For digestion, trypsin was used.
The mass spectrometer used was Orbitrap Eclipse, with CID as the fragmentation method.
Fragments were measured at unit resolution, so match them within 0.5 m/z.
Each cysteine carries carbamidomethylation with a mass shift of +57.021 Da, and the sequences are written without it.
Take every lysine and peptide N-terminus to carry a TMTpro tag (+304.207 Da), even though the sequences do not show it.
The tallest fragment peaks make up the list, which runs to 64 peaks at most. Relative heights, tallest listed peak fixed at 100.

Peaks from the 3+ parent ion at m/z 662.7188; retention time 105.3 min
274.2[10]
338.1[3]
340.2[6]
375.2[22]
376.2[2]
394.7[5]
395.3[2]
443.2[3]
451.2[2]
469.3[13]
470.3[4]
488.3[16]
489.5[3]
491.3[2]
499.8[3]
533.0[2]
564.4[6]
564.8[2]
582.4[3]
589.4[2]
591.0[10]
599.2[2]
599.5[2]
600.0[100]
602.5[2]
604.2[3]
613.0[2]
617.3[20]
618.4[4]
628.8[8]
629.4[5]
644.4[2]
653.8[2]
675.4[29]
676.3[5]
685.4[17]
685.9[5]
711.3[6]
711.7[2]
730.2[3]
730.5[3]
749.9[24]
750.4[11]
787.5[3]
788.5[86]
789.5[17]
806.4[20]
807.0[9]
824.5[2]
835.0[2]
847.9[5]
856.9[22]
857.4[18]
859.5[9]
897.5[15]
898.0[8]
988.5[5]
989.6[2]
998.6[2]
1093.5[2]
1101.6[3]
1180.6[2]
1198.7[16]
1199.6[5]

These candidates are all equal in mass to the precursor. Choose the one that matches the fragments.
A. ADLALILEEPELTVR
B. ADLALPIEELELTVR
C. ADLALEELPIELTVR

Result: B, ADLALPIEELELTVR.

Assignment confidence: 99%
Fragment annotation:
274.2: y2
375.2: y3
488.3: y4
489.5: y4+i
491.3: b2
499.8: b7^2
564.4: b8^2
591.0: y10-H2O^2
600.0: y10^2
604.2: b3
617.3: y5
618.4: y5+i
628.8: b9^2
675.4: b4
676.3: b4+i
685.4: b10^2
730.5: y6
749.9: b11^2
788.5: b5
789.5: b5+i
806.4: b12^2 or y14^2
856.9: b13^2
859.5: y7
897.5: b14-H2O^2
988.5: y8
989.6: y8+i
998.6: b7
1101.6: y9
1198.7: y10
1199.6: y10+i